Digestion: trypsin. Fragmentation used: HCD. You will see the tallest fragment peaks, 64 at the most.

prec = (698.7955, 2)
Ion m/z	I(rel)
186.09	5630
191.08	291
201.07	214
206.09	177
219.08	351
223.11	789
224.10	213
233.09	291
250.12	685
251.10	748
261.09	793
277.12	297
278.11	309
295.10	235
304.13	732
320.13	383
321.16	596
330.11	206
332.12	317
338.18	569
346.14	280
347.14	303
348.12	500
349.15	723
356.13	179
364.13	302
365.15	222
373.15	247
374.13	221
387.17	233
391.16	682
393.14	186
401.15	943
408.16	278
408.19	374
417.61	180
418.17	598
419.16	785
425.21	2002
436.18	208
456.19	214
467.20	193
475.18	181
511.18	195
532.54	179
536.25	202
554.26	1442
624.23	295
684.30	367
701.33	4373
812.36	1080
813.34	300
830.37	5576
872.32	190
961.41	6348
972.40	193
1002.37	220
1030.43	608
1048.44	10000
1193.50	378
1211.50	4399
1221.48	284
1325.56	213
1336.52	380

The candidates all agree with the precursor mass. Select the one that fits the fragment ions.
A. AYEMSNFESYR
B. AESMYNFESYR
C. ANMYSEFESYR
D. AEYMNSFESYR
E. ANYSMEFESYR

E
Counting the matched b and y ions gives 6 for A, 7 for B, 8 for C, 5 for D and 12 for E.

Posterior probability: 99%
Peak assignments:
  186.09 b2
  191.08 internal-SM-CO
  201.07 internal-SM-H2O
  219.08 internal-SM
  223.11 internal-YS-CO
  233.09 internal-YS-H2O
  250.12 internal-NY-CO
  251.10 internal-YS
  261.09 internal-ME
  277.12 internal-EF
  278.11 internal-NY
  321.16 a3
  330.11 internal-SME-H2O
  332.12 b3-NH3
  338.18 y2
  347.14 internal-NYS-H2O
  348.12 internal-SME
  349.15 b3
  365.15 internal-NYS
  408.16 internal-MEF
  408.19 y3-NH3
  418.17 b4-H2O
  419.16 b4-NH3
  425.21 y3
  436.18 b4
  511.18 internal-YSME
  536.25 y4-H2O
  554.26 y4
  684.30 y5-NH3
  701.33 y5
  812.36 y6-H2O
  813.34 y6-NH3
  830.37 y6
  961.41 y7
  1030.43 y8-H2O
  1048.44 y8
  1193.50 y9-H2O
  1211.50 y9
  1325.56 y10